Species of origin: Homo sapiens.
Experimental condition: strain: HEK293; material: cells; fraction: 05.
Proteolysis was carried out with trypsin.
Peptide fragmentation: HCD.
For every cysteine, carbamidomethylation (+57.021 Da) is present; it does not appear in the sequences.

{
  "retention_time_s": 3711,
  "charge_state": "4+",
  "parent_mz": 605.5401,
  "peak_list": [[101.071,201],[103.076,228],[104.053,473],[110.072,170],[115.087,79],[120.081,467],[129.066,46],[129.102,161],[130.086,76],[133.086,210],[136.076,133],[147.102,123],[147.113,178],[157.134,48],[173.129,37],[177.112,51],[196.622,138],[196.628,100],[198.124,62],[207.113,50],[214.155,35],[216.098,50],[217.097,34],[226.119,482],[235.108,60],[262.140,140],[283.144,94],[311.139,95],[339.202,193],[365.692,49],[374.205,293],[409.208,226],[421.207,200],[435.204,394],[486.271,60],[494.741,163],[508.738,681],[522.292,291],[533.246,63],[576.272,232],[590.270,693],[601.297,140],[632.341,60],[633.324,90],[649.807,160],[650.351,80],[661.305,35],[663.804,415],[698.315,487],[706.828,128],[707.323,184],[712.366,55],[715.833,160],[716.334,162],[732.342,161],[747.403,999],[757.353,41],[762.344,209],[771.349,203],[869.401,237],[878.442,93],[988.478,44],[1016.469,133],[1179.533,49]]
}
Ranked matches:
#1 FNRDQAHFYFSQMPQIFDK 99%
Modified residues: none
Molecular formula: C112H155N29O30S
Theoretical neutral mass: 2418.1215 Da
Precursor error: +4.0 ppm
Share of listed intensity explained: 80%
Organism: Homo sapiens
Measured neutral mass: 2418.131 Da
Residues the ladder does not order: F1-D4
Peaks accounted for: y6 747.403, b9^2 590.270, b8^2 508.738, b11-H2O^2 698.315, internal PQ 226.119, immonium M 104.053, immonium F 120.081, b10^2 663.804, b7^2 435.204, y6^2 374.205, y4 522.292, b7 869.401, y3 409.208, b12-H2O^2 762.344, b12^2 771.349, immonium Q 101.071, internal PQI 339.202, b11^2 707.323, y1 147.113, immonium H 110.072, y1-H2O 129.102, b6 732.342, y2 262.140, internal PQIFD 601.297, b8 1016.469, immonium Y 136.076, internal FY 311.139, internal FY-CO 283.144, y7 878.442, y5-NH3 633.324, y5 650.351, y1-NH3 130.086, b4 533.246, internal PQ-CO 198.124, internal PQIF 486.271, internal FS 235.108, y5-H2O 632.341, internal FS-CO 207.113, internal SQ 216.098, y6-NH3^2 365.692, b9 1179.533, a8 988.478, b5 661.305, internal FS-H2O 217.097